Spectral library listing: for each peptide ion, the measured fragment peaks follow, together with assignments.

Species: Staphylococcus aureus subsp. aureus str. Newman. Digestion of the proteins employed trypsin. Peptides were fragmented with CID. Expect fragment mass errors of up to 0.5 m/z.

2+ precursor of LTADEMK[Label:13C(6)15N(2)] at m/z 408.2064
125.11 1
142.12 6
147.16 1
152.08 3
169.07 2
187.09 13 a2
197.20 1
215.08 18 b2
264.82 1
268.18 2
286.16 6
295.24 1
343.10 2
343.96 1
351.94 2
353.20 2
367.26 1
372.67 1
373.34 2 a4
377.20 3
379.01 3
380.20 1
381.34 2
385.47 3
386.27 2
387.14 10
389.55 3
390.36 6
391.35 2
392.27 1
393.09 3
394.08 1
395.99 9
396.97 2
399.15 100 prec-H2O^2
401.60 4
415.45 1
456.94 2
460.41 2
472.40 2
488.40 1
489.35 2
505.28 1
506.23 1
510.07 8
510.84 2
512.21 4
518.48 1
519.76 5
529.50 1
530.33 7
560.79 1
570.44 2
571.36 2
572.44 1
600.48 11
601.34 75 y5
602.16 2 y5 13C
618.36 2
668.40 1
684.37 1
701.50 2
702.41 19 y6
712.39 6
Confidence: 0.98

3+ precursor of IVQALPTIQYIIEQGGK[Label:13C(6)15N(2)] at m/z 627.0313
233.17 16
261.02 13
274.24 7
341.27 3 b3
344.08 3
376.17 9
387.30 5
409.82 3
412.33 3 b4
426.34 3
440.31 6
458.42 5 y8^2
491.26 5
497.26 3
502.35 15
505.20 16
508.04 4
513.23 3
515.01 3
524.68 3
525.38 14 b5
526.29 8
564.37 10 b10^2
576.35 7
586.28 6
603.42 6
604.40 27 b6-H2O
605.37 3 b6-H2O 13C
614.82 2
618.03 5
638.43 4
639.43 18 y6
649.40 75
650.44 6
668.57 3
677.82 34 b12^2 or y12^2
705.49 3 b7-H2O
716.57 4
723.48 3 b7
733.30 3
734.40 4
743.13 2
748.45 31
749.46 2
751.50 6
752.51 14 y7
769.93 7 y14^2
818.61 2 b8-H2O
829.61 3
834.05 16 y15^2
836.63 4 b8
862.97 2
866.57 4
877.66 16
878.55 3
915.57 16 y8
964.68 8 b9
974.55 3
979.51 5
992.54 100
993.62 18
1043.55 2 y9
1078.57 5
1127.70 5 b10
Confidence: 0.99